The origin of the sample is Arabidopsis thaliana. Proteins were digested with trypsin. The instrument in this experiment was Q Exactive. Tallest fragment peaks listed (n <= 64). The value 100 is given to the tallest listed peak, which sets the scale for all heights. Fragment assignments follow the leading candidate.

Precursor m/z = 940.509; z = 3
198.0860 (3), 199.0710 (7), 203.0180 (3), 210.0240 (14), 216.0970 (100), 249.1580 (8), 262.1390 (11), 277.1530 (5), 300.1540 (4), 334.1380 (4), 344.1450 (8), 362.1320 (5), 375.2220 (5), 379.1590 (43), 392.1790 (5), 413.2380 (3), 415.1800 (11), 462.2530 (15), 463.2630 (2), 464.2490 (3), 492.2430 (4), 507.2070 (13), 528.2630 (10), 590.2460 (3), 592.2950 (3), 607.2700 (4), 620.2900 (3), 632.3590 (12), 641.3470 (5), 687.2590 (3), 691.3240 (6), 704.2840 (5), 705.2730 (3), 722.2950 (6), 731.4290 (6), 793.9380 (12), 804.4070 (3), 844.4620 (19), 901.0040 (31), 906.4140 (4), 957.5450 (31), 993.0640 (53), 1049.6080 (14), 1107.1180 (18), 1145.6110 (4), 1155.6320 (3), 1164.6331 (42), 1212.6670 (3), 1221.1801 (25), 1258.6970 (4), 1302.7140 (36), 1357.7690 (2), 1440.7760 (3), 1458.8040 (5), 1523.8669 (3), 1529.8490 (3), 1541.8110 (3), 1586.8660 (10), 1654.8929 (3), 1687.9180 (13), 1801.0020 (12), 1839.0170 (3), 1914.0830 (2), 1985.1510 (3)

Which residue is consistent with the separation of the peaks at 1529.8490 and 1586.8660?
The residue matching the gap of 57.0170 is glycine (G), residue mass 57.0215.

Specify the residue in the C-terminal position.
K = lysine.

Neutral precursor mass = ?
The value is 2818.505 Da, the product of (m/z − 1.00728) and 3.

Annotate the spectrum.
262.1390 -> y2, 375.2220 -> y3, 462.2530 -> y4, 632.3590 -> y6, 731.4290 -> y7, 1145.6110 -> y10, 1258.6970 -> y11, 1357.7690 -> y12, 1458.8040 -> y13, 1529.8490 -> y14, 1586.8660 -> y15, 793.9380 -> y15 2+, 1687.9180 -> y16, 844.4620 -> y16 2+, 1801.0020 -> y17, 901.0040 -> y17 2+, 1914.0830 -> y18, 957.5450 -> y18 2+, 993.0640 -> y19 2+, 1049.6080 -> y20 2+, 1107.1180 -> y21 2+, 1164.6331 -> y22 2+, 1221.1801 -> y23 2+, 1302.7140 -> y24 2+, 216.0970 -> b2, 379.1590 -> b3, 492.2430 -> b4, 607.2700 -> b5, 722.2950 -> b6, 906.4140 -> b8, 1155.6320 -> y22-H2O 2+, 1212.6670 -> y23-NH3 2+, 198.0860 -> b2-H2O, 199.0710 -> b2-NH3, 362.1320 -> b3-NH3, 590.2460 -> b5-NH3, 704.2840 -> b6-H2O, 705.2730 -> b6-NH3, 464.2490 -> a4, 249.1580 -> int YL-CO, 277.1530 -> int YL, 300.1540 -> int DIA, 344.1450 -> int LDD, 392.1790 -> int YLD, 413.2380 -> int DIAI, 415.1800 -> int DDIA, 507.2070 -> int YLDD

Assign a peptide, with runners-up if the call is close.
SQYLDDIAILTGATVIREEVGLSLDK (prob. 99%)